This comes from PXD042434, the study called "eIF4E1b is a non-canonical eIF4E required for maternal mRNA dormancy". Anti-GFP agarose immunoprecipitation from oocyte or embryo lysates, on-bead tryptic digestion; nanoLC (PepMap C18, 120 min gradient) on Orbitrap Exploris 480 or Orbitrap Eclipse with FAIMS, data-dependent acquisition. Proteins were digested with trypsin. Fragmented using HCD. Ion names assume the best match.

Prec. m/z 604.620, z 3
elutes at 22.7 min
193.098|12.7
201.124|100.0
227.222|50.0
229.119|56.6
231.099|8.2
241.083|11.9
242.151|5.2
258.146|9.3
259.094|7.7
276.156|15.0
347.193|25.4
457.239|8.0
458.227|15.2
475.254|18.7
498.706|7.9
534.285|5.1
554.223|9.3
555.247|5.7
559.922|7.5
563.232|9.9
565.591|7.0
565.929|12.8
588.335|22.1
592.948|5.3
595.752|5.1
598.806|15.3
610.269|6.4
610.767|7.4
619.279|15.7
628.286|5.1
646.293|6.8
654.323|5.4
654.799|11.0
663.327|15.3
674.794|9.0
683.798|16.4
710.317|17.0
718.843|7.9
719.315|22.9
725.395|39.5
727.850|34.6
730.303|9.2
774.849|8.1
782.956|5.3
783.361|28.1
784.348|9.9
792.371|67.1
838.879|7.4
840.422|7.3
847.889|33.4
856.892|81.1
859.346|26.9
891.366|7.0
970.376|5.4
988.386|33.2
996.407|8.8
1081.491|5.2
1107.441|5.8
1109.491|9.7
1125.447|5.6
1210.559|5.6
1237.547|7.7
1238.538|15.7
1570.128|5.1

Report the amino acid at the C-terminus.
Lysine (K).

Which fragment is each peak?
a2 (201.124), b2 (229.119), internal-EE-28 (231.099), internal-EE-18 (241.083), internal-LQ (242.151), y2-18 (258.146), internal-EE (259.094), y2 (276.156), y3 (347.193), y4-18 (457.239), y4-17 (458.227), y4 (475.254), y9(2+) (534.285), y5 (588.335), y10(2+) (598.806), y11-18(2+) (654.323), y11(2+) (663.327), y12-18(2+) (718.843), y6 (725.395), y12(2+) (727.850), y13-18(2+) (783.361), y13(2+) (792.371), y7 (840.422), y14-18(2+) (847.889), y14(2+) (856.892)

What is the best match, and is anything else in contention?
{"VEEEEERAN[Deamidated]HLQAEK": "secure"}